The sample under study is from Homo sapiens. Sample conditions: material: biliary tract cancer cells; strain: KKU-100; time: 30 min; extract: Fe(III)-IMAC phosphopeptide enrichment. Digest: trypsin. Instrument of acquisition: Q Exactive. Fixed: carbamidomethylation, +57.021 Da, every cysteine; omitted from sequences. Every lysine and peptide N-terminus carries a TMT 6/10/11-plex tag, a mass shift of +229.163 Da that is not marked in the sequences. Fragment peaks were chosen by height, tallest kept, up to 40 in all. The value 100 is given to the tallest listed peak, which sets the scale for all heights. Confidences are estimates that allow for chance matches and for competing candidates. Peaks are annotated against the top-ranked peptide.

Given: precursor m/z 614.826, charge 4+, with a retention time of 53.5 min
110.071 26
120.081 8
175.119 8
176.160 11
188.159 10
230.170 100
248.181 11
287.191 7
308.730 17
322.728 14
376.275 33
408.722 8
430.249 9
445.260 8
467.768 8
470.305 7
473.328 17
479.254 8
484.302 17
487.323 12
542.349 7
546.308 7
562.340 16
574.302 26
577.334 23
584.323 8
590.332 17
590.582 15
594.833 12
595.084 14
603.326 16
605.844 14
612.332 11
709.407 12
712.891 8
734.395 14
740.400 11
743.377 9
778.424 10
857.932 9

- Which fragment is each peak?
  376.28: y1 +K
562.34: y3 +GE
709.41: y4 +F
287.19: b1 +G
322.73: b2(2+) +K
484.30: b5(2+) +PPE
577.33: b7(2+) +AD
605.84: b8(2+) +G
712.89: b10(2+) +VD
778.42: y5-H3PO4
467.77: y6-H3PO4(2+)
603.33: y9-H3PO4(2+)
857.93: y14-H3PO4(2+)
590.33: precursor-H3PO4(4+)
120.08: imm. F
230.17: intact tag
590.58: precursor-H3PO4(4+) iso1

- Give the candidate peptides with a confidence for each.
  GKPPEADGVDRS(ph)FGEK - very high